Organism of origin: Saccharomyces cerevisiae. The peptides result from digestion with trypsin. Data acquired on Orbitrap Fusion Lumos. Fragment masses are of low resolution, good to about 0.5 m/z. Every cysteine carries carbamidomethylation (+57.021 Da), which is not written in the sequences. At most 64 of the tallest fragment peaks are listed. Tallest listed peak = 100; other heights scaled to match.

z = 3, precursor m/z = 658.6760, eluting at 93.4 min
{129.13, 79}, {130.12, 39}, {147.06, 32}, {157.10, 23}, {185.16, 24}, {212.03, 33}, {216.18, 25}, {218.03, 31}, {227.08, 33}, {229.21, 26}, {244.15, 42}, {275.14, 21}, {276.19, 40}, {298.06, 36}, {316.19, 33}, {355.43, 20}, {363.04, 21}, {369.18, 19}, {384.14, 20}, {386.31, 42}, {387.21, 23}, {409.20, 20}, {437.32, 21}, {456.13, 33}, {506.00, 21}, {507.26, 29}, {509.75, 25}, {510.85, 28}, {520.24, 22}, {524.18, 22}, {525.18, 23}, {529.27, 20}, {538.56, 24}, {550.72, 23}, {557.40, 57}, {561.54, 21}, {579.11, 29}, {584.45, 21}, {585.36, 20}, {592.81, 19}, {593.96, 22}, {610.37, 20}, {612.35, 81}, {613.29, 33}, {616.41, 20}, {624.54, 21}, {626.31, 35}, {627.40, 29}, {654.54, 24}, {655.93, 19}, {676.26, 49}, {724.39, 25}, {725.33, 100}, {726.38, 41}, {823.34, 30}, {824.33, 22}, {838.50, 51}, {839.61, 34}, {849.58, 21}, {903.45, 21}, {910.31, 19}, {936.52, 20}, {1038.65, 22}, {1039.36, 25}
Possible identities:
1) KSGLPEPNSQIVS[Phospho]PELAK (prob. 99%)
Error: +9.7 ppm
Bonds covered: 10 of 17
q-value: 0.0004
Source protein: Protein SPA2 (SPA2, P23201)
Residues: 1068-1085
Species: Saccharomyces cerevisiae
Observed mass: 1973.006 Da
Residues whose order the peaks leave open: K1-S2, G3-L4, P5-E6, N8-S9, I11-V12, P14-L16
Interpreted peaks:
129.13	y1-H2O
147.06	y1
216.18	b2
218.03	y2
355.43	b7(2+)
369.18	b4-NH3
386.31	b4
456.13	b9(2+)
510.85	b10-H2O(2+)
520.24	b10(2+)
557.40	y5
612.35	b6
613.29	b6 M+1
626.31	precursor-H3PO4(3+)
724.39	y6
725.33	y7-H3PO4
726.38	y7-H3PO4 M+1
823.34	y7 or b8
838.50	y8-H3PO4
839.61	y8-H3PO4 M+1
910.31	b9
936.52	y8
1038.65	b10